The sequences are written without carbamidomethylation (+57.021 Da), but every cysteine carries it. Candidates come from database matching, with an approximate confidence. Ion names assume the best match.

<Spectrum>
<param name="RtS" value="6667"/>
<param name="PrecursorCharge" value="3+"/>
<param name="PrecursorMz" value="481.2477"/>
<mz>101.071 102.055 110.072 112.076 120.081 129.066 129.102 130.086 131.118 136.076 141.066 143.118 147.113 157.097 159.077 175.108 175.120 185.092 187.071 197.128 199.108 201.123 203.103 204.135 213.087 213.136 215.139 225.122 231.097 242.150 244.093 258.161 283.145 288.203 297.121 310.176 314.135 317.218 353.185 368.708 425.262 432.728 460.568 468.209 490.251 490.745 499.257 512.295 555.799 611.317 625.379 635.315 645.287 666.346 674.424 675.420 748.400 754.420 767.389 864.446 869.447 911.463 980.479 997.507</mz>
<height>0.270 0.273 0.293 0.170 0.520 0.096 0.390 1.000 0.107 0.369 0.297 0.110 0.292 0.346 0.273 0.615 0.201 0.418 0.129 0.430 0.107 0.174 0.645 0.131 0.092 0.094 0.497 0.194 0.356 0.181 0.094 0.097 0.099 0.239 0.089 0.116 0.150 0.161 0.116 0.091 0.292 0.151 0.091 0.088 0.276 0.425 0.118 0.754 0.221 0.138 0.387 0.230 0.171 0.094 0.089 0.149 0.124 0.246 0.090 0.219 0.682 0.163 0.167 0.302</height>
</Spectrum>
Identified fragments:
175.120,y1 +R
288.203,y2 +L
425.262,y3 +H
213.136,y3^2+
512.295,y4 +S
625.379,y5 +L
754.420,y6 +E
869.447,y7 +D
997.507,y8 +Q
499.257,y8^2+
555.799,y9^2+ +L
203.103,b2 +TT
368.708,y6-18^2+
980.479,y8-17
490.251,y8-18^2+
490.745,y8-17^2+
611.317,y10-18^2+
185.092,b2-18
314.135,b3-18
175.108,a2
201.123,internal LS
213.087,internal TE-18
231.097,internal TE
242.150,internal LQ
244.093,internal QD
101.071,imm(Q)
102.055,imm(E)
110.072,imm(H)
Assignment: TTELQDELSHLR
Estimated probability: 0.99
Elemental formula: C60H100N18O23
Calculated mass: 1440.7209 Da
Mass error: +0.3 ppm
Bond coverage: 10 of 11
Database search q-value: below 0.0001
From protein: Mitochondrial fission regulator 1-like (MTFR1L, Q9H019)
Position in protein: 128-139
Measured neutral mass: 1440.721 Da

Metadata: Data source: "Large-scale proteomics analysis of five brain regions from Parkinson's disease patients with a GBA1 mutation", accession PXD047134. The sample originates from Homo sapiens. Recorded for this sample: material: brain tissue; clinical group: idiopathic Parkinson's disease. Proteolysis was carried out with trypsin. The instrument in this experiment was Q Exactive HF; ions were fragmented by HCD.